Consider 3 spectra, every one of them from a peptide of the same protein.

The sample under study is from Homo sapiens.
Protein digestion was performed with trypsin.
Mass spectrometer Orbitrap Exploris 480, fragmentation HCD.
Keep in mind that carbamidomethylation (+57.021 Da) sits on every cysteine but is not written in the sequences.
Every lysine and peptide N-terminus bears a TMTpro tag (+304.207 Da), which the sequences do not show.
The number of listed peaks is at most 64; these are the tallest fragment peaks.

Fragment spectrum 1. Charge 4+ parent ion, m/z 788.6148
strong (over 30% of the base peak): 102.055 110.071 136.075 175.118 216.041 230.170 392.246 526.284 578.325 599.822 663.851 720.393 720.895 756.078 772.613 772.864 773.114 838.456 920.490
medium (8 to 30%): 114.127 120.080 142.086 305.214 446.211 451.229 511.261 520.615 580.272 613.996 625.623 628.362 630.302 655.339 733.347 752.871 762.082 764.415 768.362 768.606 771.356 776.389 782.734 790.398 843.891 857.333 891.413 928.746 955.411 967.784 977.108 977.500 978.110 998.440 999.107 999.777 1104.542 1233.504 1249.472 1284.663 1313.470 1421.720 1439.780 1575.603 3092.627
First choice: SWM[+15.9949]DDY[+79.9663]DYVHLQGKEEFER (90%); SWM[+15.9949]DDYDY[+79.9663]VHLQGKEEFER (5%)
Localization is not certain.
Peak labels (first sequence):
102.055: Imm-E
110.071: Imm-H
120.080: Imm-F
136.075: Imm-Y
175.118: y1
216.041: Imm-Y(ph)
305.214: whole tag
392.246: b1
451.229: y3
526.284: y10+++
578.325: b2
580.272: y4
599.822: y7++
655.339: y8-NH3++
663.851: y8++
720.393: y9++
720.895: y9++ iso1
771.356: y15+++
772.613: p-CH4SO++++
772.864: p-CH4SO++++ iso1
773.114: p-CH4SO++++ iso2
776.389: b4-CH4SO
838.456: y11++
891.413: b5-CH4SO
955.411: b5
977.500: y13++
1249.472: b7-CH4SO
1313.470: b7
1439.780: y9
1575.603: b9

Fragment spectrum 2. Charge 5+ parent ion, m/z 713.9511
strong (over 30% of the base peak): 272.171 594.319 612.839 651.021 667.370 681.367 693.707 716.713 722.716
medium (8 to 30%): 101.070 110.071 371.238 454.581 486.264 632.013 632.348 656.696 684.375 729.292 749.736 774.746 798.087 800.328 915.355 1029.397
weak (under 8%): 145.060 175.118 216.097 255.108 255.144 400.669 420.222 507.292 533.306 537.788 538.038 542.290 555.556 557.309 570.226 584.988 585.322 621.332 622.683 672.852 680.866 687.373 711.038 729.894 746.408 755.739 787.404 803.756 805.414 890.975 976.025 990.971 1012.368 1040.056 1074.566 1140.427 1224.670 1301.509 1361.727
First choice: RHQSLSPNHPPPQLGQSVGSQNDAY[+79.9663]DVPR (99%)
Peak labels:
101.070: Imm-Q
110.071: Imm-H
145.060: int GS
175.118: y1
216.097: int QS
255.144: y2-NH3
272.171: y2
371.238: y3
400.669: y6++
420.222: int PPPQ
454.581: b9+++
486.264: y4
507.292: b6++
533.306: int PPPQL
570.226: y9-H2O++
594.319: b13+++
612.839: b8++
621.332: int PPQLGQ
632.013: b14+++
632.348: b14+++ iso1
651.021: b15+++
672.852: b9-NH3++
681.367: b9++
693.707: b16+++
722.716: b17+++
729.292: y5
729.894: b10++
755.739: b18+++
774.746: b19+++
800.328: y6
803.756: b20+++
890.975: b13++
915.355: y7
976.025: b15++
1012.368: y8-NH3
1029.397: y8
1040.056: b16++
1074.566: b17-H2O++
1140.427: y9-NH3
1224.670: b8
1301.509: y11
1361.727: b9

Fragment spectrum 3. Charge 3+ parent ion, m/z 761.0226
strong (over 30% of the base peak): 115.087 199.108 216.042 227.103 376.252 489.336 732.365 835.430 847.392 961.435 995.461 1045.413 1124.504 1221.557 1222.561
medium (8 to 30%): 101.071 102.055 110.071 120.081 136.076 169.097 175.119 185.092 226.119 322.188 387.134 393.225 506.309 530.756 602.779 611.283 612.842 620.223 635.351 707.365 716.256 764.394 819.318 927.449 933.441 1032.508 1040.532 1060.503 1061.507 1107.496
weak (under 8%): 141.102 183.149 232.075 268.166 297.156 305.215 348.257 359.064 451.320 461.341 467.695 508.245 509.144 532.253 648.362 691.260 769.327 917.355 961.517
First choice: ALY[+79.9663]DNVPECAEELAFR (99%)
Peak labels:
102.055: Imm-E
120.081: Imm-F
136.076: Imm-Y
175.119: y1
199.108: int PE-CO
216.042: Imm-Y(ph)
227.103: int PE
232.075: int CA
305.215: whole tag
322.188: y2
348.257: a1
359.064: int Y[+79.9663]D
376.252: b1
387.134: int PEC
393.225: y3
461.341: a2
489.336: b2
506.309: y4
611.283: y10++
635.351: y5
716.256: int PECAEE
732.365: b3
764.394: y6
835.430: y7
847.392: b4
933.441: a5
961.435: b5
995.461: y8
1032.508: a6
1060.503: b6
1061.507: b6 iso1
1124.504: y9
1221.557: y10
1222.561: y10 iso1

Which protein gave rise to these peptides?
Enhancer of filamentation 1 (NEDD9, Q14511).

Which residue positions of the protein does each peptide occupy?
ALYDNVPECAEELAFR (10-25), RHQSLSPNHPPPQLGQSVGSQNDAYDVPR (293-321), SWMDDYDYVHLQGKEEFER (624-642).

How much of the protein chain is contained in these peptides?
64 of its 834 residues (8%).